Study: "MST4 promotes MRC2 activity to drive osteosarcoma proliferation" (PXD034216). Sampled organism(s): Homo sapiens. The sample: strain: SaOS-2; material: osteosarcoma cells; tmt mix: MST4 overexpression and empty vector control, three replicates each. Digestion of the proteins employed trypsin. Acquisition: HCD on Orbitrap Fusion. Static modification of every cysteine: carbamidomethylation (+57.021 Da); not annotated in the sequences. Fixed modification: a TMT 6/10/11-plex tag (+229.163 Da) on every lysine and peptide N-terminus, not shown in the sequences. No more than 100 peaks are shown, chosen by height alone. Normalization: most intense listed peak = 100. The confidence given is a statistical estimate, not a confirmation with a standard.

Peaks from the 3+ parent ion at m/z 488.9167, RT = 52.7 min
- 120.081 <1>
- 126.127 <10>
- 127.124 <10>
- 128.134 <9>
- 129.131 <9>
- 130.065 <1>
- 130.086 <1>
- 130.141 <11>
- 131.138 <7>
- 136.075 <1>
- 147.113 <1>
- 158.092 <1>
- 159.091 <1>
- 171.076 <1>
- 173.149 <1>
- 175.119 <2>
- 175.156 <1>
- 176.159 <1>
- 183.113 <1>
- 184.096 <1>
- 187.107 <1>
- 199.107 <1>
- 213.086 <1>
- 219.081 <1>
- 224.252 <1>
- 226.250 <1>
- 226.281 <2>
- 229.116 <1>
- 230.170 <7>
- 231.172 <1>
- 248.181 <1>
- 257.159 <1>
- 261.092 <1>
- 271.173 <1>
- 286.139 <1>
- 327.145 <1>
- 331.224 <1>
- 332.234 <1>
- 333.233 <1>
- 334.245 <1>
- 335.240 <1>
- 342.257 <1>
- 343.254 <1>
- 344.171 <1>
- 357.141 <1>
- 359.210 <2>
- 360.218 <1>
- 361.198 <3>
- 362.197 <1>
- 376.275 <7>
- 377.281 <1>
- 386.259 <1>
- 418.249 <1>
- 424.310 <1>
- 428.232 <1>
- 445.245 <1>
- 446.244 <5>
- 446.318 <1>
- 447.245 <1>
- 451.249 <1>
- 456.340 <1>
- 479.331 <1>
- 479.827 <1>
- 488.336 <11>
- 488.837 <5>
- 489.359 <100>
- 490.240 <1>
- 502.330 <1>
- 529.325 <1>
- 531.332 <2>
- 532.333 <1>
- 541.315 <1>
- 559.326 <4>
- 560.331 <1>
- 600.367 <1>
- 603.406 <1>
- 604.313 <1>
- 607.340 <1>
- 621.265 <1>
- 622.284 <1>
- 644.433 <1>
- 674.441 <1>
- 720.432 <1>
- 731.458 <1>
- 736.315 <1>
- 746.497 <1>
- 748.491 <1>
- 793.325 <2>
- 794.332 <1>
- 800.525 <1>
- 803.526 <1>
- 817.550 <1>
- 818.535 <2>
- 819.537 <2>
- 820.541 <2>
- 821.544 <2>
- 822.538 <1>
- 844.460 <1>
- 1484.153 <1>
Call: ESLLGDMEWR
Estimated confidence: 0.99
PTMs: only the fixed ones
Molecular formula: C61[13C]4H102N15[15N]O20S
Calculated monoisotopic mass: 1463.7282 Da
Mass error: +0.1 ppm
Share of listed intensity explained: 37%
Backbone bonds with an ion: 8 of 9
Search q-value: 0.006
Protein: E3 ubiquitin-protein ligase RNF213 (RNF213, Q63HN8)
Position in protein: 955-964
Species: Homo sapiens
Annotated peaks: 130.14 -> reporter; 126.13 -> reporter; 127.12 -> reporter; 129.13 -> reporter; 128.13 -> reporter; 131.14 -> reporter; 230.17 -> intact tag; 446.24 -> b2; 559.33 -> b3; 361.20 -> y2; 531.33 -> a3; 793.33 -> y6; 175.12 -> y1; 359.21 -> b1; 159.09 -> imm W; 418.25 -> a2; 794.33 -> y6 isotope; 560.33 -> b3 isotope; 447.25 -> b2 isotope; 344.17 -> y2-NH3; 158.09 -> y1-NH3; 844.46 -> b6; 286.14 -> int(LGD); 428.23 -> b2-H2O; 532.33 -> a3 isotope; 541.32 -> b3-H2O; 736.32 -> y5; 231.17 -> intact tag isotope